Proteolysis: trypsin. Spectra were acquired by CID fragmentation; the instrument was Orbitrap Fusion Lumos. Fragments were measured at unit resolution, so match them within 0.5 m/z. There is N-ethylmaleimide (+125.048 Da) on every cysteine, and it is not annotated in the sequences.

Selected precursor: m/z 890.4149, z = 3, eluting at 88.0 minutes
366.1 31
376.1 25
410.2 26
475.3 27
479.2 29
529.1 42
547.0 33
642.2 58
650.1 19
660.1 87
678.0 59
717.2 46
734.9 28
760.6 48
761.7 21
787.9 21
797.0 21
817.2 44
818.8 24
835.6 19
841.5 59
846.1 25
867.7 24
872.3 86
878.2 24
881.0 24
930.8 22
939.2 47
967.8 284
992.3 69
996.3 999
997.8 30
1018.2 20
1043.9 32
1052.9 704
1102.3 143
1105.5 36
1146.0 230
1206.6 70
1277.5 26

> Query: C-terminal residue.
Lysine, i.e. K.

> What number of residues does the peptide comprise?
Its length is 25 residues.

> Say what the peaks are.
846.1 y7
760.6 y13++
939.2 y16++ +EDI
967.8 y17++ +G
996.3 y18++ +G
1052.9 y19++ +L
1102.3 y20++ +V
1146.0 y21++ +S
678.0 b7
547.0 b6-H2O
660.1 b7-H2O

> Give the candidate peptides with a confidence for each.
1) AGSYSVLGGEDISMFHTANQEAAWK | 0.99

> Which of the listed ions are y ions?
y7, y13, y16, y17, y18, y19, y20 and y21.

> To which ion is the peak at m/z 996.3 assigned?
The m/z 996.3 peak is y18++, meaning the last 18 residues (GGEDISMFHTANQEAAWK), charge 2+.